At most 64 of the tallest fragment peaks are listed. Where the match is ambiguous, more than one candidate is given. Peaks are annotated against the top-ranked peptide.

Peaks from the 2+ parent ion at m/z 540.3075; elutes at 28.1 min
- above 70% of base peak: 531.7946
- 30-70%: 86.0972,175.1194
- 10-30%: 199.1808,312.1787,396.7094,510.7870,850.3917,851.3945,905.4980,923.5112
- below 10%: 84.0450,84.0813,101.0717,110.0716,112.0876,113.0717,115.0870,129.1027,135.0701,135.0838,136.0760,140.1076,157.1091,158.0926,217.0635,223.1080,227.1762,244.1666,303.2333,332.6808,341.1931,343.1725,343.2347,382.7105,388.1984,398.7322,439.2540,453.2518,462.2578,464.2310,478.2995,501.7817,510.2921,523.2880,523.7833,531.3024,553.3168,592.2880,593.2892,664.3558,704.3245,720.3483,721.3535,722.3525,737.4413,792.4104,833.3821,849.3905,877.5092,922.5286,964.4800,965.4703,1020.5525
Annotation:
- 175.1194: y1 +R
- 553.3168: y4 +HQL
- 737.4413: y5 +K(prop)
- 923.5112: y7 +GE
- 462.2578: y7++
- 343.1725: b3 +RGE
- 664.3558: b5 +K(prop)H
- 332.6808: b5++
- 792.4104: b6 +Q
- 396.7094: b6++
- 905.4980: b7 +L
- 453.2518: b7++
- 157.1091: y1-H2O
- 158.0926: y1-NH3
- 388.1984: b6-NH3++
- 531.3024: parent-H2O++
- 531.7946: parent-NH3++
- 84.0450: E-H2O immonium
- 86.0972: L/I immonium
- 101.0717: Q immonium
- 110.0716: H immonium
- 112.0876: R-NH3 immonium
First choice: RGEK(prop)HQLR
Estimated confidence: 90%
Mods: propionylation on K4
Precursor mass error: +0.8 ppm
Share of listed intensity explained: 52%
Bonds covered: 6 of 7
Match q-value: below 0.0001
Protein match: 26S proteasome non-ATPase regulatory subunit 9 (PSMD9, O00233)
Neutral mass: 1078.600 Da

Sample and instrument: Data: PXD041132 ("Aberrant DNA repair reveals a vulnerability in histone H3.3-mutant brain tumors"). The sample is from Homo sapiens. Conditions of this sample: strain: U2OS; material: cells (histone gel bands from total extract). The protease used was trypsin. Precursors were fragmented using HCD; instrument: Q Exactive HF.